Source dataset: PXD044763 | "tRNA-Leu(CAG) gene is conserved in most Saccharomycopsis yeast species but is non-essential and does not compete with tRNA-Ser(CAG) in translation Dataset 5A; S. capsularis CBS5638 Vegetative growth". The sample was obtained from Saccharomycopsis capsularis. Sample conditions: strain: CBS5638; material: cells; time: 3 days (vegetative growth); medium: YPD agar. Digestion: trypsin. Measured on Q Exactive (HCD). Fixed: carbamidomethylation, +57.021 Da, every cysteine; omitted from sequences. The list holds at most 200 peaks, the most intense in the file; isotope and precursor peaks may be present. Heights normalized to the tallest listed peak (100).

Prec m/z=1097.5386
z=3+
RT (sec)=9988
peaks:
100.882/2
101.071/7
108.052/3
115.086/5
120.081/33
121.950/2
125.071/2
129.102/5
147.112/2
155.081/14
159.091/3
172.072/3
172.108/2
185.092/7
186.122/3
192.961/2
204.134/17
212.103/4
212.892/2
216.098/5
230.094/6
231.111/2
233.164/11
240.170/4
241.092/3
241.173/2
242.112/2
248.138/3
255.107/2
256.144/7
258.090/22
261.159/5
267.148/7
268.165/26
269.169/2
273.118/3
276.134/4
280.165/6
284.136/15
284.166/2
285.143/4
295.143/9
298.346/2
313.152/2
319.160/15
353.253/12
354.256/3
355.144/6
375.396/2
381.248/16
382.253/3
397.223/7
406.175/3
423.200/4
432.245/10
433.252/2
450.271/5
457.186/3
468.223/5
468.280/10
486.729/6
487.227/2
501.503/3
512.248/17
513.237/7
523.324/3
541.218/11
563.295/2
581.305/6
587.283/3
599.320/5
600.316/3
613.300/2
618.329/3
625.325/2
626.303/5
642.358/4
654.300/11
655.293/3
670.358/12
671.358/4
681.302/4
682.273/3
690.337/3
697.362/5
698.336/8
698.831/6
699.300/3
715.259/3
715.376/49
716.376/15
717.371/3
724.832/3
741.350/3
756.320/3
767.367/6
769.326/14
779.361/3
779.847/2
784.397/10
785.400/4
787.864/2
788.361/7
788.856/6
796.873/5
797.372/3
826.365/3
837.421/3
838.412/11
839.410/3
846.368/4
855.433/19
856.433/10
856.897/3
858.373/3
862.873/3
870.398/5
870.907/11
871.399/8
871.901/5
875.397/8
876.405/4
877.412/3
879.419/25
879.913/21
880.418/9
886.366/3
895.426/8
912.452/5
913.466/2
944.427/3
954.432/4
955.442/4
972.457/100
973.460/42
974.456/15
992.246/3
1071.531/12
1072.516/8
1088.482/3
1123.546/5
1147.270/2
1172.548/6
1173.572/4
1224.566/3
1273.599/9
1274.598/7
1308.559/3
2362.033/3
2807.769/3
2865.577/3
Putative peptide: PGLLSMANAGPNTNGSQFFITTVPCPWLDGK (firm)
PTMs: only the fixed ones; Elemental formula: C147H224N38O44S2; Theoretical neutral mass: 3289.5900 Da; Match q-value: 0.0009; Source protein: Peptidyl-prolyl cis-trans isomerase (DASC09_021490, A0AAV5QJB2); Protein positions: 93-123; Observed mass: 3289.594 Da; Stretches of unproven order: P1-G2, P11-N12, T13-I20
Ion assignments:
* 147.112 = y1
* 204.134 = y2
* 319.160 = y3
* 432.245 = y4
* 618.329 = y5
* 715.376 = y6
* 875.397 = y7
* 972.457 = y8
* 486.729 = y8^2
* 1071.531 = y9
* 1273.599 = y11
* 155.081 = b2
* 268.165 = b3
* 381.248 = b4
* 468.280 = b5
* 599.320 = b6
* 670.358 = b7
* 784.397 = b8
* 855.433 = b9
* 912.452 = b10
* 1123.546 = b12
* 129.102 = y1-H2O
* 186.122 = y2-H2O
* 600.316 = y5-H2O
* 697.362 = y6-H2O
* 698.336 = y6-NH3
* 858.373 = y7-NH3
* 954.432 = y8-H2O
* 955.442 = y8-NH3
* 450.271 = b5-H2O
* 581.305 = b6-H2O
* 767.367 = b8-NH3
* 837.421 = b9-H2O
* 838.412 = b9-NH3
* 895.426 = b10-NH3
* 240.170 = a3
* 353.253 = a4
* 642.358 = a7
* 172.072 = internal NG
* 212.103 = internal PN
* 216.098 = internal NT
* 230.094 = internal PC-CO
* 233.164 = internal FI-CO
* 248.138 = internal QF-CO
* 255.107 = internal TNG-H2O
* 256.144 = internal PW-CO
* 258.090 = internal PC
* 261.159 = internal FI
* 267.148 = internal FF-CO
* 273.118 = internal TNG
* 276.134 = internal QF
* 284.136 = internal PW
* 295.143 = internal FF
* 313.152 = internal PNT
* 355.144 = internal PCP
* 397.223 = internal PWL
* 423.200 = internal QFF
* 512.248 = internal PWLD
* 541.218 = internal PCPW
* 654.300 = internal PCPWL
* 769.326 = internal PCPWLD
* 101.071 = Imm-Q
* 120.081 = Imm-F
* 159.091 = Imm-W
* 269.169 = b3 iso1
* 354.256 = a4 iso1
* 382.253 = b4 iso1
* 433.252 = y4 iso1
* 487.227 = y8^2 iso1
* 671.358 = b7 iso1
* 716.376 = y6 iso1
* 785.400 = b8 iso1
* 839.410 = b9-NH3 iso1
* 856.433 = b9 iso1
* 876.405 = y7 iso1
* 877.412 = y7 iso2
* 973.460 = y8 iso1
* 974.456 = y8 iso2
* 1274.598 = y11 iso1